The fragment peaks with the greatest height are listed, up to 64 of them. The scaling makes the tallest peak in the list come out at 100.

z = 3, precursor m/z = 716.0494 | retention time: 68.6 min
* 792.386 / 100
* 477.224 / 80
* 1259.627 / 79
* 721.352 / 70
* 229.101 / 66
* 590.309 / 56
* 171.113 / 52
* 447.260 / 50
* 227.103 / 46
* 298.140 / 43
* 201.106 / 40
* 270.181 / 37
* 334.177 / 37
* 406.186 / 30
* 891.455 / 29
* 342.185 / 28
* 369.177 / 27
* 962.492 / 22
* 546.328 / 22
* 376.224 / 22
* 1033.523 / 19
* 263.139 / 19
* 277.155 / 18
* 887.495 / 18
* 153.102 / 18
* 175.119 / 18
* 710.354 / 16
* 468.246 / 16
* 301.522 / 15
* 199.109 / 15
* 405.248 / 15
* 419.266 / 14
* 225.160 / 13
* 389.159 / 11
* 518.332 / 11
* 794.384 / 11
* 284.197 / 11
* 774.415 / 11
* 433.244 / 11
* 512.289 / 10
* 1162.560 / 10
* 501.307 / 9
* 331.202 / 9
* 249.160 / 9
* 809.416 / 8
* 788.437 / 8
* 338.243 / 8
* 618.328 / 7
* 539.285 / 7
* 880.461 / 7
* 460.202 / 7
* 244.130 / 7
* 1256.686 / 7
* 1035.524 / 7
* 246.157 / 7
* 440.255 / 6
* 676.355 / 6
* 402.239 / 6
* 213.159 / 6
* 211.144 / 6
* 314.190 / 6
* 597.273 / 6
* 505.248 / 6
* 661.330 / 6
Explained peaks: y1 175.12, y2 246.16, y3 406.19, y4 477.22, y5 590.31, y6 721.35, y7 792.39, y8 891.46, y9 962.49, y10 1033.52, y11 1162.56, y12 1259.63, b2 171.11, b3 270.18, b4 433.24, b5 546.33, b7 774.42, y3-17 389.16, y4-17 460.20, b2-18 153.10, a4 405.25, a5 518.33, PE-28 internal 199.11, PM-28 internal 201.11, LP internal 211.14, PE internal 227.10, PM internal 229.10, YL-28 internal 249.16, VY internal 263.14, YL internal 277.16, PEA internal 298.14, AVY internal 334.18, LPM internal 342.19, PEAA internal 369.18, VYL internal 376.22, AVYL internal 447.26, PEAAV internal 468.25, YLPM internal 505.25, PEAAVA internal 539.29
Best match: VAVYLPMIPEAAVAMLAC(+57.02)AR (very high, 99%)
Modifications: carbamidomethylation on C18
Formula: C96H160N24O25S3
Calculated monoisotopic mass: 2145.1149 Da
Cleavages seen: 17 of 19
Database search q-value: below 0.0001
From protein: Acetyl-coenzyme A synthetase (acs, A0ABY6I953)
Neutral mass: 2145.126 Da

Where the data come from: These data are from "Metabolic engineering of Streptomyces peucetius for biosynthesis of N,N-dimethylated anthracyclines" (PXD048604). Source organism: Streptomyces peucetius subsp. caesius. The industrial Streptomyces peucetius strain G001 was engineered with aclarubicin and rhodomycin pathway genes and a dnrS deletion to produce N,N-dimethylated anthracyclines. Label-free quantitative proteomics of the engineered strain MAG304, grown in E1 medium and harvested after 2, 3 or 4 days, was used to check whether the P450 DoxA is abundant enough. Proteolysis: trypsin. Which instrument and fragmentation? Q Exactive HF and HCD.